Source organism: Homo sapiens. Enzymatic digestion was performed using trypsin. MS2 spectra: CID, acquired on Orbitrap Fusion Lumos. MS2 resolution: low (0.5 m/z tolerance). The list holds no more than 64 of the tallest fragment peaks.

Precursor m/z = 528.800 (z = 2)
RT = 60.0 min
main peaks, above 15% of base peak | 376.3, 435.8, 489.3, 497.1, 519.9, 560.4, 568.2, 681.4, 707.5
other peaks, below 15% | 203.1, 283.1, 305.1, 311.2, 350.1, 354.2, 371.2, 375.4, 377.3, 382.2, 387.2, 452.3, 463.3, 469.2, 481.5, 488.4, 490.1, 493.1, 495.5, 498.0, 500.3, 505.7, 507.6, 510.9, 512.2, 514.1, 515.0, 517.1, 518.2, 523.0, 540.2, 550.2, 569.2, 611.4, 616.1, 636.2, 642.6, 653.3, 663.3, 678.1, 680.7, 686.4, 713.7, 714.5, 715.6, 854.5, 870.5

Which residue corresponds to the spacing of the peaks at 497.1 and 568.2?
The match is alanine (A): gap 71.1, residue mass 71.0.

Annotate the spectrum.
376.3 [y1], 489.3 [y2], 560.4 [y3], 707.5 [y4], 435.8 [y5(2+)], 350.1 [b3], 497.1 [b4], 568.2 [b5], 681.4 [b6], 550.2 [b5-H2O], 663.3 [b6-H2O], 469.2 [a4], 540.2 [a5], 653.3 [a6], 519.9 [p-H2O(2+)], 377.3 [y1 13C], 498.0 [b4 13C], 569.2 [b5 13C]

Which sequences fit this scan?
GEYFAIK[TMT6plex] (99%)

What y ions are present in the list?
y1, y2, y3, y4 and y5.

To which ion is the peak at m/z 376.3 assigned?
The peak at m/z 376.3 is assigned to y1, which represents the last residue (K), charge 1+.

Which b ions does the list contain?
b3, b4, b5 and b6.

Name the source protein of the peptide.
Protein kinase C delta type (PRKCD, Q05655), residues 372 to 378.